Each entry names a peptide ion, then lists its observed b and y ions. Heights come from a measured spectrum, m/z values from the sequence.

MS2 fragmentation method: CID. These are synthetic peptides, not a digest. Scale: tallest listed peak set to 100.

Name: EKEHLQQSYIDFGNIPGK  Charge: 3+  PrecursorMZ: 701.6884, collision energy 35
1371.654, 1 (b11); 1256.627, 9 (b10); 1210.610, 6 (y11); 1143.543, 14 (b9); 1123.578, 7 (y10); 987.508, 51 (y17++);
980.480, 8 (b8); 978.976, 12 (b17++); 960.515, 55 (y9); 950.465, 7 (b16++); 923.460, 13 (y16++); 893.448, 38 (b7);
858.939, 15 (y15++); 847.431, 87 (y8); 845.397, 23 (b14++); 790.409, 14 (y14++); 788.376, 13 (b13++); 765.389, 13 (b6);
759.865, 15 (b12++); 733.867, 20 (y13++); 732.404, 35 (y7); 686.331, 100 (b11++); 669.838, 70 (y12++); 637.330, 29 (b5);
628.817, 44 (b10++); 605.809, 13 (y11++); 585.336, 53 (y6); 572.275, 46 (b9++); 562.293, 13 (y10++); 528.314, 21 (y5);
524.246, 12 (b4); 480.761, 8 (y9++); 447.227, 7 (b7++); 424.219, 7 (y8++); 414.271, 9 (y4); 387.187, 4 (b3);
383.198, 6 (b6++); 319.169, 2 (b5++); 301.187, 39 (y3); 293.171, 1 (y6++); 262.627, 3 (b4++); 258.145, 6 (b2);
204.134, 2 (y2)

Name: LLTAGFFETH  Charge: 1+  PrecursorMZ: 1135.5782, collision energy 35
1022.494, 9 (y9); 980.509, 49 (b9); 909.410, 100 (y8); 879.461, 37 (b8); 808.362, 59 (y7); 750.419, 14 (b7);
737.325, 57 (y6); 680.304, 18 (y5); 603.350, 8 (b6); 533.235, 39 (y4); 456.282, 2 (b5); 399.260, 2 (b4);
386.167, 6 (y3)

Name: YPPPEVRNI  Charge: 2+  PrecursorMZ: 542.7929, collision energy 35
953.484, 1 (b8); 921.515, 1 (y8); 839.441, 1 (b7); 824.462, 83 (y7); 727.410, 11 (y6); 683.340, 1 (b6);
630.357, 1 (y5); 584.271, 2 (b5); 501.314, 3 (y4); 461.261, 42 (y8++); 455.229, 1 (b4); 420.224, 1 (b7++);
412.735, 100 (y7++); 402.246, 1 (y3); 364.208, 5 (y6++); 358.176, 3 (b3); 261.123, 19 (b2); 246.145, 1 (y2)

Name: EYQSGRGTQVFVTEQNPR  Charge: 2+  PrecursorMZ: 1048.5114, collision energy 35
1921.904, 9 (b17); 1824.851, 59 (b16); 1710.808, 26 (b15); 1588.819, 4 (y14); 1582.750, 67 (b14); 1531.798, 3 (y13);
1453.707, 17 (b13); 1375.696, 100 (y12); 1352.659, 44 (b12); 1318.675, 11 (y11); 1253.591, 25 (b11); 1217.627, 21 (y10);
1089.569, 34 (y9); 1007.454, 37 (b9); 990.500, 75 (y8); 961.456, 30 (b17++); 912.929, 3 (b16++); 902.458, 17 (y16++);
855.908, 11 (b15++); 843.432, 39 (y7); 838.429, 5 (y15++); 794.913, 5 (y14++); 778.348, 7 (b7); 766.402, 2 (y13++);
744.363, 58 (y6); 727.357, 15 (b13++); 721.326, 28 (b6); 659.841, 2 (y11++); 643.316, 9 (y5); 627.299, 7 (b11++);
609.317, 3 (y10++); 565.225, 4 (b5); 553.765, 2 (b10++); 545.288, 3 (y9++); 514.273, 44 (y4); 508.204, 4 (b4);
504.231, 5 (b9++); 421.172, 4 (b3); 386.215, 19 (y3)

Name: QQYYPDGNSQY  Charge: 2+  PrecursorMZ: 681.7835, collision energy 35
1234.501, 1 (y10); 1181.486, 12 (b10); 1106.443, 1 (y9); 1053.427, 9 (b9); 966.395, 16 (b8); 943.379, 17 (y8);
852.352, 4 (b7); 795.331, 7 (b6); 780.316, 97 (y7); 683.263, 1 (y6); 680.304, 1 (b5); 583.251, 100 (b4);
568.236, 12 (y5); 511.215, 2 (y4); 420.188, 11 (b3); 397.172, 8 (y3); 310.140, 6 (y2); 257.124, 4 (b2)

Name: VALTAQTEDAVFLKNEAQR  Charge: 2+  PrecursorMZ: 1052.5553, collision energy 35
1929.992, 3 (b18); 1820.914, 3 (y16); 1801.933, 1 (b17); 1730.896, 6 (b16); 1719.866, 12 (y15); 1648.829, 12 (y14);
1601.853, 3 (b15); 1520.770, 30 (y13); 1487.810, 3 (b14); 1419.723, 25 (y12); 1359.715, 6 (b13); 1290.680, 42 (y11);
1246.631, 6 (b12); 1175.653, 88 (y10); 1104.616, 23 (y9); 1099.563, 9 (b11); 1005.548, 100 (y8); 1003.021, 7 (y18++);
1000.495, 11 (b10); 965.499, 6 (b18++); 929.457, 23 (b9); 910.961, 25 (y16++); 901.470, 5 (b17++); 860.437, 19 (y15++);
858.479, 41 (y7); 824.918, 6 (y14++); 814.430, 6 (b8); 801.430, 2 (b15++); 745.395, 49 (y6); 744.409, 1 (b14++);
710.365, 3 (y12++); 685.388, 6 (b7); 645.844, 1 (y11++); 617.300, 44 (y5); 588.330, 2 (y10++); 584.340, 7 (b6);
552.812, 2 (y9++); 503.257, 11 (y4); 456.282, 4 (b5); 385.245, 4 (b4); 374.215, 13 (y3); 303.178, 1 (y2)

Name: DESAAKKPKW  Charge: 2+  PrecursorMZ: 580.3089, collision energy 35
1044.584, 1 (y9); 955.521, 3 (b9); 915.541, 6 (y8); 828.509, 7 (y7); 827.426, 2 (b8); 757.472, 15 (y6);
730.373, 14 (b7); 686.435, 11 (y5); 602.278, 2 (b6); 558.340, 18 (y4); 522.795, 100 (y9++); 478.264, 83 (b9++);
474.183, 9 (b5); 458.274, 36 (y8++); 430.245, 14 (y3); 414.758, 4 (y7++); 403.146, 2 (b4); 379.240, 2 (y6++);
365.690, 1 (b7++); 333.192, 2 (y2); 332.109, 3 (b3); 301.643, 1 (b6++); 245.077, 6 (b2); 205.097, 1 (y1)

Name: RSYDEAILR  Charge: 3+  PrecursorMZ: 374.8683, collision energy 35
835.394, 1 (b7); 722.310, 31 (b6); 651.273, 53 (b5); 601.367, 9 (y5); 522.231, 54 (b4); 483.748, 16 (y8++);
474.743, 17 (b8++); 472.324, 49 (y4); 440.232, 14 (y7++); 418.201, 79 (b7++); 407.204, 11 (b3); 401.287, 100 (y3);
361.659, 91 (b6++); 326.140, 31 (b5++); 301.187, 9 (y5++); 288.203, 80 (y2); 261.619, 8 (b4++); 244.140, 6 (b2);
236.666, 24 (y4++); 201.147, 23 (y3++); 175.119, 76 (y1)

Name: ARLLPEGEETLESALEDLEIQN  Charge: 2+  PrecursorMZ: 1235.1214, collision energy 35
1966.997, 41 (b18); 1853.913, 25 (b17); 1789.834, 6 (y16); 1738.886, 60 (b16); 1732.812, 1 (y15); 1609.843, 71 (b15);
1603.770, 11 (y14); 1496.759, 73 (b14); 1474.727, 11 (y13); 1425.722, 34 (b13); 1373.679, 7 (y12); 1338.690, 100 (b12);
1260.595, 7 (y11); 1209.647, 76 (b11); 1199.603, 5 (y21++); 1131.553, 24 (y10); 1096.563, 59 (b10); 1044.521, 10 (y9);
995.516, 34 (b9); 984.002, 26 (b18++); 973.484, 28 (y8); 927.460, 35 (b17++); 869.947, 10 (b16++); 866.473, 19 (b8);
860.400, 17 (y7); 805.425, 5 (b15++); 748.883, 2 (b14++); 737.430, 4 (b7); 731.357, 9 (y6); 713.365, 13 (b13++);
680.409, 21 (b6); 669.849, 2 (b12++); 616.330, 10 (y5); 605.327, 1 (b11++); 551.366, 2 (b5); 503.246, 7 (y4);
454.314, 37 (b4); 374.203, 8 (y3)

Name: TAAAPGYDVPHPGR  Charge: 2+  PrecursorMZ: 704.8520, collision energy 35
1236.612, 3 (y12); 1234.585, 2 (b13); 1177.564, 1 (b12); 1165.575, 4 (y11); 1094.538, 85 (y10); 1080.511, 19 (b11);
997.485, 7 (y9); 943.452, 1 (b10); 940.464, 4 (y8); 846.399, 14 (b9); 777.400, 10 (y7); 747.331, 6 (b8);
662.373, 22 (y6); 654.328, 2 (y13++); 632.304, 5 (b7); 618.810, 24 (y12++); 617.796, 1 (b13++); 589.285, 2 (b12++);
583.291, 26 (y11++); 563.305, 48 (y5); 547.773, 100 (y10++); 499.246, 2 (y9++); 470.735, 1 (y8++); 469.241, 1 (b6);
466.252, 3 (y4); 412.219, 2 (b5); 389.204, 1 (y7++); 329.193, 18 (y3); 315.166, 9 (b4); 244.129, 11 (b3);
232.140, 1 (y2)

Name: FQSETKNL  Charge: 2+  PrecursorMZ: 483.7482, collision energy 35
835.394, 9 (b7); 819.421, 1 (y7); 721.352, 17 (b6); 691.362, 100 (y6); 604.330, 8 (y5); 593.257, 3 (b5);
492.209, 3 (b4); 475.287, 80 (y4); 418.201, 23 (b7++); 410.214, 5 (y7++); 374.240, 4 (y3); 363.166, 4 (b3);
361.179, 1 (b6++); 346.185, 1 (y6++); 276.134, 54 (b2); 246.145, 7 (y2); 238.147, 1 (y4++)

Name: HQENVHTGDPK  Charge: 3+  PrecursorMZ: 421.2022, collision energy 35
753.389, 1 (y7); 745.338, 1 (b6); 608.279, 1 (b5); 562.770, 1 (y10++); 558.247, 1 (b10++); 517.262, 1 (y5);
509.720, 100 (b9++); 498.741, 1 (y9++); 452.207, 1 (b8++); 434.220, 1 (y8++); 416.214, 1 (y4); 395.167, 1 (b3);
377.198, 1 (y7++); 373.172, 1 (b6++); 359.193, 1 (y3); 327.664, 1 (y6++); 304.643, 1 (b5++); 266.125, 1 (b2);
244.166, 43 (y2); 147.113, 1 (y1)

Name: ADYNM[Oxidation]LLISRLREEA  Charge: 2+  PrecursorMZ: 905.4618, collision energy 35
1623.852, 1 (y13); 1462.783, 1 (b12); 1460.789, 1 (y12); 1346.746, 1 (y11); 1306.682, 1 (b11); 1199.711, 1 (y10);
1193.598, 1 (b10); 1086.627, 1 (y9); 1037.497, 1 (b9); 973.543, 1 (y8); 950.465, 1 (b8); 869.943, 13 (y14++);
860.938, 16 (b14++); 860.458, 3 (y7); 837.381, 2 (b7); 812.430, 100 (y13++); 796.417, 6 (b13++); 773.426, 3 (y6);
731.895, 3 (b12++); 730.898, 1 (y12++); 724.297, 1 (b6); 673.877, 1 (y11++); 617.325, 3 (y5); 611.213, 1 (b5);
600.359, 2 (y10++); 597.303, 1 (b10++); 543.817, 1 (y9++); 504.241, 1 (y4); 487.275, 1 (y8++); 464.178, 1 (b4);
350.135, 1 (b3); 348.140, 1 (y3)